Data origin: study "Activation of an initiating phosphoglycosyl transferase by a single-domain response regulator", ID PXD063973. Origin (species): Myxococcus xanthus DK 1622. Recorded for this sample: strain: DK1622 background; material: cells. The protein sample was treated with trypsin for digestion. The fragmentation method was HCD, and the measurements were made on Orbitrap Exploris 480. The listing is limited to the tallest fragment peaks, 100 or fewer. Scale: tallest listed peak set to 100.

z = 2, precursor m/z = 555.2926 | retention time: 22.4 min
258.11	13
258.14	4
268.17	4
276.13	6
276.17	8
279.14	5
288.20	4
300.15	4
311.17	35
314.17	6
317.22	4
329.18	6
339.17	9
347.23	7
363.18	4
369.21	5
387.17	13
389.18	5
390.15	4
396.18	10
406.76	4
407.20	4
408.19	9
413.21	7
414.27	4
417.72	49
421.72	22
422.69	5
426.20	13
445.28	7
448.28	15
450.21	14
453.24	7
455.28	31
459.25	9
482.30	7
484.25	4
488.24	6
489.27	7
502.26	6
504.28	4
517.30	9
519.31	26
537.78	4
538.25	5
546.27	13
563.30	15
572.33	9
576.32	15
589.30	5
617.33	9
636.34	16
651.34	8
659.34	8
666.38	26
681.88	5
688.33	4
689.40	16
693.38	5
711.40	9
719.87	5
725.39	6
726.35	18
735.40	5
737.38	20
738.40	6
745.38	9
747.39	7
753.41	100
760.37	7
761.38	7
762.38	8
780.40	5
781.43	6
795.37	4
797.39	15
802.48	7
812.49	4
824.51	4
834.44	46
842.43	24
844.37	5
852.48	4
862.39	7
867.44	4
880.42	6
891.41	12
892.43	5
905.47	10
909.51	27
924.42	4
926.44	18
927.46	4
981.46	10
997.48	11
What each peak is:
- b3, 258.11
- b4-H2O, 339.17
- y3, 347.23
- int SFAT, 407.20
- b5-H2O, 426.20
- y4, 448.28
- y5, 519.31
- y6, 666.38
- y7-H2O, 735.40
- y7, 753.41
- y8, 852.48
- y9, 909.51
Candidate sequences: {"EAGVSFATLSK": "fairly confident"}
Mods: none; Theoretical neutral mass: 1108.5764 Da; Explained intensity: 24%; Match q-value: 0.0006; Source protein: Iron-sulfur cluster binding protein (MXAN_0286, Q1DFK7); Protein's organism: Myxococcus xanthus; Measured neutral mass: 1108.571 Da; Residues whose order the peaks leave open: E1-A2, L9-K11